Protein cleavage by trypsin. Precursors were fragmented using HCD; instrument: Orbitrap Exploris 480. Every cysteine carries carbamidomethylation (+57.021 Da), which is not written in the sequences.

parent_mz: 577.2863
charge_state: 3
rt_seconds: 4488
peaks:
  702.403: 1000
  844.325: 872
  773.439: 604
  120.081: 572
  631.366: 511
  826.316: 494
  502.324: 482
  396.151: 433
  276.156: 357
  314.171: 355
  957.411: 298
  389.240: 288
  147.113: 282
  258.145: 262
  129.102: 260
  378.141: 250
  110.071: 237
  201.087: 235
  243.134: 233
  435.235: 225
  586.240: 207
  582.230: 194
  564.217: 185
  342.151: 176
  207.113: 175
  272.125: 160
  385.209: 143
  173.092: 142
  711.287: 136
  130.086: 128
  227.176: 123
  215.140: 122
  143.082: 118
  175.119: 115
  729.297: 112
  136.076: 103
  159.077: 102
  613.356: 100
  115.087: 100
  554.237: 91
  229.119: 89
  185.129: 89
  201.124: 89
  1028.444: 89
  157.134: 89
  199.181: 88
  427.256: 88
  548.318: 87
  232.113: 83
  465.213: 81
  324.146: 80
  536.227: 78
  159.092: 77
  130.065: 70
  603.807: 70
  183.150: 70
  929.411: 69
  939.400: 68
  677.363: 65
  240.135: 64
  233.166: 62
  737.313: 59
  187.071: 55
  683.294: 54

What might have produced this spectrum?
EEHWFDLAAELLEK
P(correct): 99%

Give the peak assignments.
  702.403 y6
  844.325 b6
  773.439 y7
  120.081 imm F
  631.366 y5
  826.316 b6-H2O
  502.324 y4
  396.151 b3
  276.156 y2
  314.171 int AEL
  957.411 b7
  389.240 y3
  147.113 y1
  258.145 y2-H2O
  129.102 y1-H2O
  378.141 b3-H2O
  110.071 imm H
  201.087 int AE
  243.134 int EL
  586.240 int HWFD
  582.230 b4
  564.217 b4-H2O
  272.125 int AAE
  385.209 int LAAE
  173.092 int AE-CO
  711.287 b5-H2O
  130.086 y1-NH3
  227.176 int LL
  215.140 int EL-CO
  143.082 int AA
  729.297 b5
  613.356 y5-H2O
  115.087 int AA-CO
  554.237 a4
  229.119 int DL
  185.129 int LA
  201.124 int DL-CO
  1028.444 b8
  157.134 int LA-CO
  199.181 int LL-CO
  427.256 int AELL
  324.146 int HW
  159.092 imm W
  929.411 a7
  939.400 b7-H2O